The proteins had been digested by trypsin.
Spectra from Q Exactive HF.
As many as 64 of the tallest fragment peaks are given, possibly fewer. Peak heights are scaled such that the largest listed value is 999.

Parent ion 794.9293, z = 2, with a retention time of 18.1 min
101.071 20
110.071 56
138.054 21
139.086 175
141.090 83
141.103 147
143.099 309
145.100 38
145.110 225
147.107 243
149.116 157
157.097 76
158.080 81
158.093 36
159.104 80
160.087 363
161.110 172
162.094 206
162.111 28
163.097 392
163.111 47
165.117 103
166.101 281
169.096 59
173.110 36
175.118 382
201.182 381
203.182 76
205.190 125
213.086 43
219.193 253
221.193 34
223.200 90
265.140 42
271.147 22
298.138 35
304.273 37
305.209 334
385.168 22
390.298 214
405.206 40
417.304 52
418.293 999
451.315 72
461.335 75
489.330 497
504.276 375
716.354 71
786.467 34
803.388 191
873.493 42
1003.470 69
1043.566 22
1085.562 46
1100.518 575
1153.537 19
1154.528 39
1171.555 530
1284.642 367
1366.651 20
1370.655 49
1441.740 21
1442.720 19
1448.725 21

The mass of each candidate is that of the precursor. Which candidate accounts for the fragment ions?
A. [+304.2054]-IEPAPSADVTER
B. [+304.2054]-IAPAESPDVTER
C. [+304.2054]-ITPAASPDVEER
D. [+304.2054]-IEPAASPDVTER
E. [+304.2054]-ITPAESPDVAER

[+304.2054]-IAPAESPDVTER, labeled B.

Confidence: secure, 99%
Fragment annotation: 418.293 b1; 1100.518 y10; 1171.555 y11; 489.330 b2; 175.118 y1; 504.276 y4; 305.209 whole tag; 390.298 a1; 803.388 y7; 141.103 int AP-CO; 461.335 a2; 716.354 y6; 1003.470 y9; 169.096 int AP; 1085.562 b8; 213.086 int PD; 873.493 b6; 405.206 y3; 1154.528 y11-NH3; 158.093 y1-NH3; 298.138 int PAE; 786.467 b5; 385.168 int PAES; 1153.537 y11-H2O